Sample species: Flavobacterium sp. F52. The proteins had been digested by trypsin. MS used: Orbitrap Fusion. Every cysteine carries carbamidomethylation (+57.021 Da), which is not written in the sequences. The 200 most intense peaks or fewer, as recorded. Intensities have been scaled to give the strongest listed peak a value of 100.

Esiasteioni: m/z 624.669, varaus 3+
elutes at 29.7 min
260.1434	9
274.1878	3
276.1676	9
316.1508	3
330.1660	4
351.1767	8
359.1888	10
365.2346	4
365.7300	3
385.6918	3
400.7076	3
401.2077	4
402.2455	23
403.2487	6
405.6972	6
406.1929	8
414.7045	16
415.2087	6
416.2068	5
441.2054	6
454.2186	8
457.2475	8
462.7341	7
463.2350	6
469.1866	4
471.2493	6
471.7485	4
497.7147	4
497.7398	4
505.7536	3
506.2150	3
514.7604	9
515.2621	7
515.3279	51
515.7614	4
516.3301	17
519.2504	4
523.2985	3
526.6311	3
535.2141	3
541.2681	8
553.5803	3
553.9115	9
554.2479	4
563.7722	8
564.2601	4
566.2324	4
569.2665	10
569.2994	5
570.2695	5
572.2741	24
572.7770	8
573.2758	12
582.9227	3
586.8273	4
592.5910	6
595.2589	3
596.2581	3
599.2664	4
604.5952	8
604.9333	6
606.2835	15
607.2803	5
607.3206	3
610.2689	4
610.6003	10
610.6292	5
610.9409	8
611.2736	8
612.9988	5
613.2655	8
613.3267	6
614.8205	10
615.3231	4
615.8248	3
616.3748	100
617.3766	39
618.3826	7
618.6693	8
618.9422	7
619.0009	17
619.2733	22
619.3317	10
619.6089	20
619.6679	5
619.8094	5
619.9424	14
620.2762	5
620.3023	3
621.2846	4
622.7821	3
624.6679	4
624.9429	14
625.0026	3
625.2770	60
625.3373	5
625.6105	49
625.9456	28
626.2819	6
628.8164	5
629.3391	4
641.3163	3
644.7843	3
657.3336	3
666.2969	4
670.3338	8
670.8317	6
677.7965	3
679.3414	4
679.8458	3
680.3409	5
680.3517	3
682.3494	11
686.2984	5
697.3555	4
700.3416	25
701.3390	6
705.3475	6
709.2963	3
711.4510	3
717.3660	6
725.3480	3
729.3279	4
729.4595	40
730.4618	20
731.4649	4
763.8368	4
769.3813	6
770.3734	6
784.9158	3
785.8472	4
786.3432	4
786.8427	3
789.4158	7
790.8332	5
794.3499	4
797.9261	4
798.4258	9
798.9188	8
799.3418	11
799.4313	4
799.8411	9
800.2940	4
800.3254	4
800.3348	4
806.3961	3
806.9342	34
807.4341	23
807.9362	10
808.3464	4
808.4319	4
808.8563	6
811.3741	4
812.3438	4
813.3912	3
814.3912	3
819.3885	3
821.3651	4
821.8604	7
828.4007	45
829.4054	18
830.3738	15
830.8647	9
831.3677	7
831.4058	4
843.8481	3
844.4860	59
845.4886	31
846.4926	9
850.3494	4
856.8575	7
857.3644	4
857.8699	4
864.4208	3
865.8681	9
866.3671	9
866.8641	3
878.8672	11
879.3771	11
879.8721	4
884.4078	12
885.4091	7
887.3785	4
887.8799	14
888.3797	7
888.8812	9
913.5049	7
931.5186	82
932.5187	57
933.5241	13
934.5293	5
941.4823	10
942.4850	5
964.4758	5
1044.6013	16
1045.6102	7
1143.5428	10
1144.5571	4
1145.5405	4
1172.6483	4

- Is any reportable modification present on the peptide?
  Nope.

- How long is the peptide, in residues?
  The peptide has 16 residues.

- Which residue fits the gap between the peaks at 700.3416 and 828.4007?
  gap=128.0591; residue=glutamine (Q); residue mass=128.0586

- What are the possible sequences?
  1. MKPNTQQLSDLTIQVR (0.99)

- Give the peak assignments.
  y5	616.3748
y8	931.5186
y7	844.4860
y8 iso1	932.5187
y4	515.3279
b7	828.4007
y6	729.4595
y5 iso1	617.3766
y14^2	806.9342
y7 iso1	845.4886
b6	700.3416
b10^2	572.2741
y3	402.2455
y14^2 iso1	807.4341
y6 iso1	730.4618
b7 iso1	829.4054
y4 iso1	516.3301
prec-18^3 iso1	619.0009
b7^2	414.7045
y9	1044.6013
y8 iso2	933.5241
internal-PNTQQL	682.3494
y14^2 iso2	807.9362
internal-PNTQQ	569.2665
b8	941.4823
prec-18^3 iso2	619.3317
b10	1143.5428
b2	260.1434
y14-17^2	798.4258
y7 iso2	846.4926
b9^2	514.7604
b10^2 iso1	572.7770
b12-18^2	670.3338
prec-18^3	618.6693
b7-17^2	406.1929
y5 iso2	618.3826
b9^2 iso1	515.2621
b8-17^2	462.7341
y8-18	913.5049
y9 iso1	1045.6102
b8^2	471.2493
b12-18^2 iso1	670.8317
y3 iso1	403.2487
b7^2 iso1	415.2087
internal-PNTQ	441.2054
b6 iso1	701.3390
b7-18^2	405.6972
b8-17^2 iso1	463.2350
prec^3 iso2	625.3373
b8 iso1	942.4850
internal-PNTQQ iso1	570.2695
b11-18^2	619.8094
b11^2	628.8164
prec-18^3 iso3	619.6679
y8 iso3	934.5293
y6 iso2	731.4649
internal-DLT	330.1660
b12^2	679.3414
y10^2	586.8273
b8^2 iso1	471.7485
y14-18^2	797.9261
b7-17	811.3741
b9^2 iso2	515.7614
prec^3	624.6679
y14^2 iso3	808.4319
y6^2	365.2346
b12^2 iso2	680.3517
prec^3 iso1	625.0026
internal-LSD	316.1508
y6-18	711.4510
b9-18^2	505.7536
b11-17^2	620.3023
y2	274.1878
b12^2 iso1	679.8458